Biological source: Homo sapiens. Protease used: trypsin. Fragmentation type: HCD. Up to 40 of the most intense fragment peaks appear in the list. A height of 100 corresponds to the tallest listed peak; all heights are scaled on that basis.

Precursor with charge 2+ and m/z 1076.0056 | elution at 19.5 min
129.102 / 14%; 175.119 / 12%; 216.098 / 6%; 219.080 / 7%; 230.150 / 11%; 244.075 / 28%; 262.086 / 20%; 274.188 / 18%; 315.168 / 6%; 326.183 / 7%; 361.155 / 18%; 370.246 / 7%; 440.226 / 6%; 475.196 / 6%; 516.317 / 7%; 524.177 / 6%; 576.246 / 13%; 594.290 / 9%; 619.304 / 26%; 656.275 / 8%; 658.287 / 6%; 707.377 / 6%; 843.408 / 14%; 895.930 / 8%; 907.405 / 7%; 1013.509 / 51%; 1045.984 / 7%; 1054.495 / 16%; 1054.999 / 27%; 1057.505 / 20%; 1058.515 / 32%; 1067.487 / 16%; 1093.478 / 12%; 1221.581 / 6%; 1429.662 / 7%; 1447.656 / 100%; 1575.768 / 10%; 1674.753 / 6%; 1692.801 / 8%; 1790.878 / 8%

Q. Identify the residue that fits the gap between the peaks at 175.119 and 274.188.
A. It works out to 99.069, which fits valine (V) (residue mass 99.068).

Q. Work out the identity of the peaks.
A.
175.119 y1
216.098 internal-NT
230.150 internal-TK
244.075 b2-H2O
262.086 b2
274.188 y2
315.168 internal-VNT
361.155 b3
475.196 b4
576.246 b5
619.304 y5
895.930 y15^2
1067.487 precursor-NH3^2
1093.478 y9
1429.662 y12-H2O
1447.656 y12
1575.768 y13

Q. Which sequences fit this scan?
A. [Carbamyl]-SMVNTKPEKTEEDSEEVR
Match confidence: strong, 90%

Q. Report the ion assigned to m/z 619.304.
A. m/z 619.304 = y5; the last 5 residues (SEEVR), charge 1+.

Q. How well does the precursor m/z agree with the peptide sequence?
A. The m/z should be 1075.9971 in theory, so the error is +7.9 ppm.

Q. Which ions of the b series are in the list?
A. b2, b3, b4 and b5.

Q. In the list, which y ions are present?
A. y1, y2, y5, y9, y12, y13 and y15.